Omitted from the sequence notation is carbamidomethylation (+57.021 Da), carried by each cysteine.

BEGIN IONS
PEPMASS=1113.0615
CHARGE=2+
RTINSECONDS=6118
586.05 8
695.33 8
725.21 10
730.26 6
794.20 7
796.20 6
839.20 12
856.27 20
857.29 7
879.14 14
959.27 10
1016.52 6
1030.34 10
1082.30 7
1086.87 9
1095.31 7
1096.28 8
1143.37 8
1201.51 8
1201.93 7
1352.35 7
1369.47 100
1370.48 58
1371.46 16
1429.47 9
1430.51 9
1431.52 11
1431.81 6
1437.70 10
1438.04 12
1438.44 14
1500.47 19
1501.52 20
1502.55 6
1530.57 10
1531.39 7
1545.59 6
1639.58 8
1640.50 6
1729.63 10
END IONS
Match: VVNIADLMPELANDGSPNSLR - 90%
Modifications: none
Formula: C94H157N27O33S
Monoisotopic mass: 2224.1158 Da
Share of listed intensity explained: 60%
Bonds covered: 7 of 20
Order taken from the database: V1-L7, P9-E10, N13-D14, G15-S16, P17-R21
Fragment annotation: 586.05 [y5], 725.21 [b7], 730.26 [y7], 839.20 [b8-NH3], 856.27 [b8], 857.29 [b8 13C], 959.27 [y9], 1030.34 [y10], 1082.30 [b10], 1143.37 [y11], 1369.47 [y13], 1370.48 [y13 13C], 1500.47 [y14], 1501.52 [y14 13C], 1639.58 [b16], 1640.50 [b16 13C]

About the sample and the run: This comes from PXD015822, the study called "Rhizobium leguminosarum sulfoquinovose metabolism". Species of origin: Rhizobium cf. leguminosarum. Recorded for this sample: material: whole cell lysate; treatment: sulfoquinovose. Digestion: trypsin. Instrument: LTQ Orbitrap Elite (fragmentation by CID). Low-resolution MS/MS; allow 0.5 m/z on fragment masses.